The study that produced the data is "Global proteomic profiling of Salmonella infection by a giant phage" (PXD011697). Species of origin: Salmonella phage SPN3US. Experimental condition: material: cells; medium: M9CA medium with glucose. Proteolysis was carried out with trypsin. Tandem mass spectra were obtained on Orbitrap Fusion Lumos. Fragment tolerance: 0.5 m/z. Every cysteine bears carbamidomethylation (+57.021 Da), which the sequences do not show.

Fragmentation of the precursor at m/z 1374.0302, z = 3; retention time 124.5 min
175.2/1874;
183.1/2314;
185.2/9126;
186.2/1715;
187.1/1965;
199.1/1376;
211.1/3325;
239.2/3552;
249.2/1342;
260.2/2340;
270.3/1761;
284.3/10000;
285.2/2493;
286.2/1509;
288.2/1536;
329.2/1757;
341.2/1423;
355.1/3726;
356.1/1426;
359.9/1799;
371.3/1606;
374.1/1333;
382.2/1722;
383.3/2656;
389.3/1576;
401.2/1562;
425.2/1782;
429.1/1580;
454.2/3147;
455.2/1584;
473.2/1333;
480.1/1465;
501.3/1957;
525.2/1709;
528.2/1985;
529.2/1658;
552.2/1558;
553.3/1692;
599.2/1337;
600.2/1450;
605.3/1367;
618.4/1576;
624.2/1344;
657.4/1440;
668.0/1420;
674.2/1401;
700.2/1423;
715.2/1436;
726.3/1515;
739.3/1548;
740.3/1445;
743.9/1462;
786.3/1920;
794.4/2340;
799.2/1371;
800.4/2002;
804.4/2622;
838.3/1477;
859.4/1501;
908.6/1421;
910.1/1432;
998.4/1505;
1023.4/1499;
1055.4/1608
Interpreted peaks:
- 260.2: y2
- 657.4: y5
- 329.2: y5^2
- 794.4: y6
- 185.2: b2
- 284.3: b3
- 383.3: b4
Likeliest peptide: LAVVSTANQDSPLMGEAISGASGFPILGLDVWEHAYYLK 60%
Precursor neutral mass: 4119.069 Da